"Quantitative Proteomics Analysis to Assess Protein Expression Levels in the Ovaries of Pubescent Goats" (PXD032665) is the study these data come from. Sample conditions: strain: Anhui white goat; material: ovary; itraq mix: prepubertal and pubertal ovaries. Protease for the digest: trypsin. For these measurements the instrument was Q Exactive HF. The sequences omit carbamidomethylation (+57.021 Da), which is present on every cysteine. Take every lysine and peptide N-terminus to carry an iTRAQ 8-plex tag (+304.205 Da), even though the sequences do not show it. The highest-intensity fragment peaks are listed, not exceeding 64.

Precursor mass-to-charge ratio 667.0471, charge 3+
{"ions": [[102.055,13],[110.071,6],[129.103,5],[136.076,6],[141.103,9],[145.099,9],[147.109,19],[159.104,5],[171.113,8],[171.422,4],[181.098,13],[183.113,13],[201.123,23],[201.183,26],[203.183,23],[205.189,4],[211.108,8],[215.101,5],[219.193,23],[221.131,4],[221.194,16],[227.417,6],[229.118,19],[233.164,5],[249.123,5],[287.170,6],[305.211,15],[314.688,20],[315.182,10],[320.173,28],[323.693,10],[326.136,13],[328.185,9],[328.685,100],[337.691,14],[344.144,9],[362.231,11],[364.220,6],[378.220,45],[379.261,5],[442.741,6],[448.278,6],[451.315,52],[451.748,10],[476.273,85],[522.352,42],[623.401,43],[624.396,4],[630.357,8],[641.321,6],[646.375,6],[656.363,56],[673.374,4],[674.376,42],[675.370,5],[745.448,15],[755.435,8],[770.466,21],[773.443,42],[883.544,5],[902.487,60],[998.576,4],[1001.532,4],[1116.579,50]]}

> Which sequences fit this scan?
GNPTVEVDLFTAK (0.99)

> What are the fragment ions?
y1 451.315
y2 522.352
y3 623.401
y4 770.466
y5 883.544
y6 998.576
b1 362.231
b2 476.273
b4 674.376
b5 773.443
b6 902.487
b8 1116.579
b4-H2O 656.363
b5-H2O 755.435
a2 448.278
a4 646.375
a5 745.448
int. TV-H2O 183.113
int. TV 201.123
int. VE-H2O 211.108
int. VD 215.101
int. VE 229.118
int. FT 249.123
int. VEV 328.185
int. EVD 344.144
Imm-E 102.055
intact tag 305.211

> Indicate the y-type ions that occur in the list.
y1, y2, y3, y4, y5 and y6.

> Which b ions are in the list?
b1, b2, b4, b5, b6 and b8.

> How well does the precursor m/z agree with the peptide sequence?
Theoretical m/z = 667.0488, thus error = -2.6 ppm.

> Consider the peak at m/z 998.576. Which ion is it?
Peak m/z 998.576 -> y6: the last 6 residues (DLFTAK), charge 1+.